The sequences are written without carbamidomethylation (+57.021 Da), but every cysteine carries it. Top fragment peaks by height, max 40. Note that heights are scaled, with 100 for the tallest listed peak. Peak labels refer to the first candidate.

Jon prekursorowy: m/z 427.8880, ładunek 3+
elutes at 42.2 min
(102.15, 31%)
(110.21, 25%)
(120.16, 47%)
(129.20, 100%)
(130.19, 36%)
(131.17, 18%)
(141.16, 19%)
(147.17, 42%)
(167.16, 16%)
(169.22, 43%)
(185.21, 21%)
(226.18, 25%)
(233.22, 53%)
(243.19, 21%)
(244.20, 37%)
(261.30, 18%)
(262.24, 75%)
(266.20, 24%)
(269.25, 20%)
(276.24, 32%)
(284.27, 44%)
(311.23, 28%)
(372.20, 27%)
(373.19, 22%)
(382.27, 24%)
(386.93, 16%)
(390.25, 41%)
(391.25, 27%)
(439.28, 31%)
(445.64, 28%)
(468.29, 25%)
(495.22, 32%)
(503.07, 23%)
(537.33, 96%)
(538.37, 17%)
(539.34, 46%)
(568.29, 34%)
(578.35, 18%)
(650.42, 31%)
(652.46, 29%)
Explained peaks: 147.17: y1; 262.24: y2; 390.25: y3; 537.33: y4; 269.25: y4 2+; 650.42: y5; 261.30: b2; 372.20: y3-H2O; 233.22: a2; 568.29: b9 2+ or y9 2+; 120.16: imm F; 538.37: y4 isotope
Leading candidate: M(+15.99)INQEIFKDK
ID confidence: 0.99
Modified residues: oxidation on M1
Chemical formula: C56H92N14O18S
Calculated monoisotopic mass: 1280.6435 Da
Precursor error: -1.0 ppm
Bond coverage: 6 of 9
Species: Salmonella phage
Measured neutral mass: 1280.642 Da

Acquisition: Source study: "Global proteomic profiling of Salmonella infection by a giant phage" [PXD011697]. The specimen is from Salmonella phage SPN3US. Conditions of this sample: material: cells; medium: M9CA medium with glucose. Digested with trypsin. Spectra from Orbitrap Fusion Lumos. Expect fragment mass errors of up to 0.5 m/z.